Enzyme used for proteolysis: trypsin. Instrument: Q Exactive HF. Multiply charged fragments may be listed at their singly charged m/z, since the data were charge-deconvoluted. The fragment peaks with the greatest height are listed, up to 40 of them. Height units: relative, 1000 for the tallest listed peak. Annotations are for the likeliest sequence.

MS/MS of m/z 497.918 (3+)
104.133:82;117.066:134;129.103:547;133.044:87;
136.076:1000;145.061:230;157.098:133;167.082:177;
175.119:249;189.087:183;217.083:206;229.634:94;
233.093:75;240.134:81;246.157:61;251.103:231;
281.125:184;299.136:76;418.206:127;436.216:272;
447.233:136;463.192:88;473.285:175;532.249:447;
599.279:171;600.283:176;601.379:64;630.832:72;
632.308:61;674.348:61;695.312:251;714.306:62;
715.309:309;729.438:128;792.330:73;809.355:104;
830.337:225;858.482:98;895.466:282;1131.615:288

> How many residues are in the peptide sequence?
Its length is 14 residues.

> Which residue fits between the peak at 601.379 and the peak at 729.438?
Between the peaks lies a gap of 128.059, matching glutamine (Q), for which the residue mass is 128.059.

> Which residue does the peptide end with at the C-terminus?
Arginine, written R.

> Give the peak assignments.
[(175.119, "y1 +R"), (246.157, "y2 +A"), (473.285, "y4 +NL"), (601.379, "y5 +K"), (729.438, "y6 +Q"), (858.482, "y7 +E"), (1131.615, "y10 +SSV"), (630.832, "y11++ +E"), (674.348, "y12++ +S"), (145.061, "b2 +SG"), (117.066, "a2")]

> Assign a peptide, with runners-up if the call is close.
1. SGSESSVEQKNLAR (prob. 99%)

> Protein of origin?
Serine/arginine repetitive matrix protein 2 (Srrm2, Q8BTI8), residues 1473 to 1486.